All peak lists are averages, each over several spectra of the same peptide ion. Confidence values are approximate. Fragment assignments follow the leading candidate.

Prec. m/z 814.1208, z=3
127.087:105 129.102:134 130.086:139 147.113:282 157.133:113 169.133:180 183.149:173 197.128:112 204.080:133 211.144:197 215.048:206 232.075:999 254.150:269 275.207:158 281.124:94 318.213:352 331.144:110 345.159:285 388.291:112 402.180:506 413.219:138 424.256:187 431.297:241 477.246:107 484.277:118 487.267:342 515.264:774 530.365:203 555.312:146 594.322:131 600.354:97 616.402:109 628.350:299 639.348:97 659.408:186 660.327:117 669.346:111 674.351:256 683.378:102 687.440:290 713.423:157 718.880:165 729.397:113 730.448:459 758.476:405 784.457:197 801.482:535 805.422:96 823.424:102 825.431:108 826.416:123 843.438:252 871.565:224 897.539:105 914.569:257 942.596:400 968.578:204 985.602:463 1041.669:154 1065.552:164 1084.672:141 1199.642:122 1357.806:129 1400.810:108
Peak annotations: 232.075 is b2+, 515.264 is b5+, 402.180 is b4+, 487.267 is a5+, 628.350 is b6+, 345.159 is b3+, 147.113 is y1+, 843.438 is b8+, 968.578 is y9-H2O+, 784.457 is y7-H2O+, 275.207 is y2+, 713.423 is y6-H2O+, 130.086 is y1-NH3+, 129.102 is y1-H2O+, 204.080 is a2+, 826.416 is b8-NH3+, 729.397 is b7+, 388.291 is y3+, 331.144 is internal-C[+57.0215]IG, 825.431 is b8-H2O+, 897.539 is y8-H2O+, 600.354 is a6+
ID: AC[+57.0215]IGIITNPVNTTVAIAAE[+43.9898]VLKK
Probability: 90%
Modified residues: carbamidomethylation on C2 and carboxylation on E19
Formula: C107H186N28O34S
Theoretical neutral mass: 2439.3407 Da
Organism: Escherichia coli
Order not fixed by the main ion series: A1-C2, P9-V20

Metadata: Sample: Escherichia coli. The experiment used HCD for fragmentation.